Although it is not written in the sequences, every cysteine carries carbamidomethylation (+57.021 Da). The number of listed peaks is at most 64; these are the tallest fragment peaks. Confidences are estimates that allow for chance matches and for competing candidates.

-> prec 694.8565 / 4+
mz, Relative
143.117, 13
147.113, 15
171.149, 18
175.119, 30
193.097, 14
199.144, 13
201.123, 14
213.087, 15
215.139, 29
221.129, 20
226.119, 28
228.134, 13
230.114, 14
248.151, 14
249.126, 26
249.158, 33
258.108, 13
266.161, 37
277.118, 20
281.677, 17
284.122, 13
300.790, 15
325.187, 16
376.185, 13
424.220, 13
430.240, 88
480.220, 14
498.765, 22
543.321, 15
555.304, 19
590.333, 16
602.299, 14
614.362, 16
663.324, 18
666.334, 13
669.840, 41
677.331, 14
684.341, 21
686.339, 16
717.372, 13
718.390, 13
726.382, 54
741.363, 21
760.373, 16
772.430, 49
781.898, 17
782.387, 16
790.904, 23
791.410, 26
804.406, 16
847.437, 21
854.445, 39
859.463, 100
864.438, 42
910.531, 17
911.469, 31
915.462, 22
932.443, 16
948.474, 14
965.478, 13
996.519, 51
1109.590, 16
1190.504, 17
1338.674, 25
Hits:
- HKPGAVQETTFELGGDIHSGTALPASR, 99%
Modifications: none; Precursor mass error: +1.0 ppm; Cleavages seen: 17 of 26; Observed mass: 2775.397 Da; Stretches of unproven order: H1-K2, P3-V6, G14-D16, G20-T21, P24-S26
Explained peaks:
y1 175.119
internal PGA 226.119
internal VQ 228.134
internal GTA 230.114
b2-18 248.151
internal QE 258.108
b2 266.161
internal FE 277.118
internal PGAV 325.187
b8^2 424.220
y4 430.240
y10^2 498.765
y5 543.321
y11^2 555.304
b6 590.333
y6 614.362
b12^2 663.324
y14^2 669.840
y15-18^2 717.372
b7 718.390
y15^2 726.382
y8 772.430
y16-18^2 781.898
y16-17^2 782.387
y16^2 790.904
y16^2 13C 791.410
b8 847.437
y9 859.463
y17^2 864.438
b9 948.474
y19^2 965.478
y10 996.519
y11 1109.590
y14 1338.674

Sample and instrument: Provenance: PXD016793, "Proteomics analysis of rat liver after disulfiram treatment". The sample under study is from Rattus norvegicus. The sample: strain: Sprague-Dawley; material: liver; treatment: none (standard diet alone); dose: 0 mg/kg body weight; medium: standard diet; time: 12 weeks. The peptides result from digestion with trypsin. The instrument was Q Exactive, and the fragmentation method was HCD.